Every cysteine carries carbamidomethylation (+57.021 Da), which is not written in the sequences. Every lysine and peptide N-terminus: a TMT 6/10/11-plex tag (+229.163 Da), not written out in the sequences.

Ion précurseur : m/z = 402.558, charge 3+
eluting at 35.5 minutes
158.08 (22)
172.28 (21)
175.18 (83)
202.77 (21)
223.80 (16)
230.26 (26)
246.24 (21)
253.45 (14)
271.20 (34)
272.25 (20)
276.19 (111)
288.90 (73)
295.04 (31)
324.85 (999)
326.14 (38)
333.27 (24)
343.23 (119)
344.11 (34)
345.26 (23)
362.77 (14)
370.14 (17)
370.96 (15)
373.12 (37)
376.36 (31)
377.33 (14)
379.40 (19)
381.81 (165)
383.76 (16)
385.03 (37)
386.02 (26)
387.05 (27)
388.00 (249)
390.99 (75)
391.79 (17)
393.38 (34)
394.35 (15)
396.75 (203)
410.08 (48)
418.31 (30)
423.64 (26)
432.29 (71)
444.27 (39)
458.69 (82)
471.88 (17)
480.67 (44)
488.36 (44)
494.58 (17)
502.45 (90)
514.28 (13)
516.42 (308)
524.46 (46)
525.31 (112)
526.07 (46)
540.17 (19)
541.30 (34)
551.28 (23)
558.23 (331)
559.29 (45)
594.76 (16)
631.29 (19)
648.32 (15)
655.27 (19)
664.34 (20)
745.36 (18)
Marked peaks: y1 (175.18); y2 (246.24); y3 (343.23); y4 (444.27); y5 (558.23); b3²⁺ (324.85); b4²⁺ (381.81); b5²⁺ (432.29); b7²⁺ (516.42); precursor-H2O³⁺ (396.75); y5 13C (559.29)
Rank 1: RFDNTPAR
Posterior probability: 99%
Matched intensity: 55%
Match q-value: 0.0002
Protein match: G-patch domain protein (PAPYR_7847, A0ABQ8UC12)
Residues: 1406-1413
Order taken from the database: R1-D3

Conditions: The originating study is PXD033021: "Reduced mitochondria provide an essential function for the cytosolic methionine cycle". The material is from Paratrimastix pyriformis. Sample conditions: material: cells; tmt channels: differential centrifugation subcellular fractions (LOPIT). The proteins were cleaved with trypsin. Fragment spectra were generated by CID and measured on Orbitrap Fusion. Expect fragment mass errors of up to 0.5 m/z.